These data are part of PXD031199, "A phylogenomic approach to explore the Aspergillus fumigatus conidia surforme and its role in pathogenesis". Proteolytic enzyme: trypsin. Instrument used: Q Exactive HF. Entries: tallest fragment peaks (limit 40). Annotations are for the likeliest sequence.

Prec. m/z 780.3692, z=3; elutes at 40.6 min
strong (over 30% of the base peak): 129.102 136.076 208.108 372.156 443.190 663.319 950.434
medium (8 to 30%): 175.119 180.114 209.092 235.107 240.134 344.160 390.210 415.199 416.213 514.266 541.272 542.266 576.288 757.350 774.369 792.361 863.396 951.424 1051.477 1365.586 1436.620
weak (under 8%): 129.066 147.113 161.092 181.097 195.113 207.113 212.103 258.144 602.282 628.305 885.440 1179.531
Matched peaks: 129.066: int. AG | 136.076: immonium Y | 175.119: y1 | 207.113: int. YA-CO | 208.108: b2-H2O | 209.092: b2-NH3 | 235.107: int. YA | 240.134: int. EK-H2O | 258.144: int. EK | 372.156: b3-NH3 | 390.210: y4 | 416.213: int. SEKA | 443.190: b4-NH3 | 541.272: b5-H2O | 542.266: b5-NH3 | 576.288: y5 | 628.305: b6-H2O | 663.319: y6 | 757.350: b7-H2O | 774.369: b15 2+ | 792.361: y7 | 863.396: y8 | 885.440: b8-H2O | 950.434: y9 | 1051.477: y10 | 1179.531: y11 | 1365.586: y13 | 1436.620: y14
Possible identities:
#1 QPYAVSEKAGEQTSAESWGTGR (0.99)
Molecular formula: C99H151N29O37
Bond coverage: 11 of 21
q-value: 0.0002
Precursor neutral mass: 2338.086 Da
Order not fixed by the main ion series: Q1-K8, G10-E11, G19-G21